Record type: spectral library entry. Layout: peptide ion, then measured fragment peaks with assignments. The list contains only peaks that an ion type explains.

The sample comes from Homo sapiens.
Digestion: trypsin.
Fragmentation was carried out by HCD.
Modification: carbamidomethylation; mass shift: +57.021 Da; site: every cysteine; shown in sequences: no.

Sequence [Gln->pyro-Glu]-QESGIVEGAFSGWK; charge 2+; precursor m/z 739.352
120.082  12% [immonium F]
129.103  6% [y1-18]
130.087  6% [y1-17]
145.060  3% [internal-SG]
147.113  8% [y1]
159.092  4% [immonium W]
201.124  4% [internal-VE-28]
229.119  5% [internal-VE]
241.081  5% [b2]
258.110  23% [internal-EGA]
258.145  8% [internal-SGI]
310.103  25% [b3-18]
328.114  16% [b3]
331.143  3% [internal-SGW]
333.192  15% [y2]
367.125  59% [b4-18]
385.136  89% [b4]
390.215  19% [y3]
470.226  94% [a5]
477.245  15% [y4]
498.220  58% [b5]
597.290  19% [b6]
624.316  24% [y5]
695.347  5% [y6]
752.376  73% [y7]
863.408  8% [y8-18]
881.416  85% [y8]
980.487  100% [y9]
Estimated probability: 0.99

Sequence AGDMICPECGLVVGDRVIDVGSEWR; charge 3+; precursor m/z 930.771
244.092  25% [b3]
347.137  10% [a4]
361.196  7% [y2]
375.132  20% [b4]
460.221  14% [a5]
488.215  13% [b5]
620.252  4% [a6]
648.246  7% [b6]
694.851  4% [y12^2]
733.360  17% [y6]
744.381  4% [y13^2]
744.885  4% [y13^2 isotope]
878.966  4% [y16^2]
958.983  5% [y17^2]
959.481  7% [y17^2 isotope]
1023.506  3% [y18^2]
1072.033  67% [y19^2]
1072.532  100% [y19^2 isotope]
1143.537  6% [y20-17^2]
1152.046  50% [y20^2]
1152.547  83% [y20^2 isotope]
1208.595  9% [y21^2]
1209.090  16% [y21^2 isotope]
Estimated probability: 0.99